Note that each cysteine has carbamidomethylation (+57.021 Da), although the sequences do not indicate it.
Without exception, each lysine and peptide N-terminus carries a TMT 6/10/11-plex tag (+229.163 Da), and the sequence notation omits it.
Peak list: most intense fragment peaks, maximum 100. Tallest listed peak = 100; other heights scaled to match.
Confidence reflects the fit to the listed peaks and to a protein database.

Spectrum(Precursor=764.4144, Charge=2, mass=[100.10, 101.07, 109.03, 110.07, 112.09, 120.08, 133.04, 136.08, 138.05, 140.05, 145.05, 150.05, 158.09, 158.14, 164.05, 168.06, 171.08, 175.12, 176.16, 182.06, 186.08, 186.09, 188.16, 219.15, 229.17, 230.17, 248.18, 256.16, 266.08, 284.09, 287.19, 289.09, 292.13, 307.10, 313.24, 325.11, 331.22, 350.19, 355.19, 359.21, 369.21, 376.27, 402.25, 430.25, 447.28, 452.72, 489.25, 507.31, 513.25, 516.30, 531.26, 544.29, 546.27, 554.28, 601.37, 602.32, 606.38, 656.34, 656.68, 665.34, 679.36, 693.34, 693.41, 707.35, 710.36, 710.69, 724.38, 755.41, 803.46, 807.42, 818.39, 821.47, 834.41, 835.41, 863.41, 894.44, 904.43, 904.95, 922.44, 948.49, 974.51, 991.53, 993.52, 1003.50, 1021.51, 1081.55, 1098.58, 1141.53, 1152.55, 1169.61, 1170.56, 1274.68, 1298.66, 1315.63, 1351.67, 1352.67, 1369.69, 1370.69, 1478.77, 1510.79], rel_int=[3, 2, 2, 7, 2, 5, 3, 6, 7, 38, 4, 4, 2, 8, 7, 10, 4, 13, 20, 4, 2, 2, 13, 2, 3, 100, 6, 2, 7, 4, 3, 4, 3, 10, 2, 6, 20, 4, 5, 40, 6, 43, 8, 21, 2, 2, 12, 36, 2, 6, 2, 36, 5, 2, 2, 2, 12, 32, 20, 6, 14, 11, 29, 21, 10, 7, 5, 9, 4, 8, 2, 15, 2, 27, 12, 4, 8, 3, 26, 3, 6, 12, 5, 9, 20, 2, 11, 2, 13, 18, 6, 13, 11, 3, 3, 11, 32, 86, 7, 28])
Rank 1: EANYQSVMK
Estimated probability: 99%
PTMs: only the fixed ones; Chemical formula: C61[13C]8H112N14[15N]2O20S; Calculated monoisotopic mass: 1526.8169 Da; Explained intensity: 50%; Bond coverage: 8 of 8; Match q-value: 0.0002; Protein match: Microtubule-actin cross-linking factor 1 (NEMVEDRAFT_v1g189121, A7SF35); Protein positions: 880-888; Species: Nematostella vectensis
Explained peaks: [(101.07, "immonium Q"), (136.08, "immonium Y"), (230.17, "intact tag"), (331.22, "a1"), (359.21, "b1"), (376.27, "y1"), (402.25, "a2"), (430.25, "b2"), (507.31, "y2"), (516.30, "a3"), (544.29, "b3"), (606.38, "y3"), (679.36, "a4"), (693.41, "y4"), (707.35, "b4"), (755.41, "p-H2O²⁺"), (803.46, "y5-H2O"), (807.42, "a5"), (818.39, "b5-NH3"), (821.47, "y5"), (835.41, "b5"), (894.44, "a6"), (904.43, "b6-H2O"), (922.44, "b6"), (993.52, "a7"), (1003.50, "b7-H2O"), (1021.51, "b7"), (1081.55, "y7-NH3"), (1098.58, "y7"), (1152.55, "b8"), (1169.61, "y8")]

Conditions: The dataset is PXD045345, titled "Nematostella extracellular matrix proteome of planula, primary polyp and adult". Species of origin: Nematostella vectensis. Conditions of this sample: material: decellularized mesoglea (extracellular matrix). Enzymatic digestion was performed using trypsin. The experiment used Q Exactive as its mass spectrometer.